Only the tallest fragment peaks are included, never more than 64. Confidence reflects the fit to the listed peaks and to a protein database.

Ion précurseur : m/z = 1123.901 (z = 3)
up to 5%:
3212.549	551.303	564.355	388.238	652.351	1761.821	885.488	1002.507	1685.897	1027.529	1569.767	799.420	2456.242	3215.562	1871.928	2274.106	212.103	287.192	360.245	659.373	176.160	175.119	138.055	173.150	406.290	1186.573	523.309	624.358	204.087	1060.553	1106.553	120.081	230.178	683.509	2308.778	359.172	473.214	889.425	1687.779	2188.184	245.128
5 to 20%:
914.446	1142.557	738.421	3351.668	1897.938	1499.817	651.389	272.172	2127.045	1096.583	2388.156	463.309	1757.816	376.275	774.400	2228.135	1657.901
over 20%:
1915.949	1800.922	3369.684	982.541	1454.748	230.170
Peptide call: (+229.16)-GTYTFDIDK(+229.16)WDDPNFNPFSSTSK(+229.16) [99%]
PTMs: a TMT 6/10/11-plex tag on the N-terminus, a TMT 6/10/11-plex tag on K9 and a TMT 6/10/11-plex tag on K23
Formula: C146[13C]12H228N31[15N]3O47
Calculated mass: 3368.6810 Da
Matched intensity: 87%
Bonds covered: 21 of 22
Source protein: Transforming acidic coiled-coil-containing protein 2 (TACC2, O95359)
Neutral mass: 3368.681 Da
Order not shown by the fragments: P13-N14
Peak labels:
m/z 1915.949: b12
m/z 1800.922: b11
m/z 3369.684: p
m/z 982.541: y7
m/z 1454.748: y11
m/z 230.170: tag ion
m/z 914.446: b6
m/z 1142.557: b8
m/z 738.421: y5
m/z 1897.938: b12-H2O
m/z 1499.817: b9
m/z 651.389: y4
m/z 2127.045: b14
m/z 1096.583: y8
m/z 2388.156: b16
m/z 463.309: y2
m/z 376.275: y1
m/z 774.400: internal DK(+229.16)WD
m/z 2228.135: y15
m/z 1657.901: a10
m/z 551.303: b3
m/z 564.355: y3
m/z 388.238: b2
m/z 652.351: b4
m/z 885.488: y6
m/z 1685.897: b10
m/z 1027.529: b7
m/z 1569.767: y12
m/z 799.420: b5
m/z 2456.242: y17
m/z 2274.106: b15
m/z 212.103: internal PN
m/z 287.192: b1
m/z 360.245: a2
m/z 659.373: internal DK(+229.16)W
m/z 523.309: a3
m/z 624.358: a4
m/z 120.081: imm(F)
m/z 359.172: internal PNF
m/z 473.214: internal PNFN
m/z 245.128: internal PF

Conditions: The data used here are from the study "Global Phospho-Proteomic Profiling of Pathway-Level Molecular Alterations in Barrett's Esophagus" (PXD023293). The sample comes from Homo sapiens. The sample: material: esophageal biopsy; multiplexed: Barrett's esophagus, paired adjacent normal and non-Barrett's control biopsies. Peptides were generated by digestion with trypsin. Tandem mass spectra were obtained on Q Exactive HF-X. Fragment peaks have been charge-reduced to 1+ wherever their charge could be determined.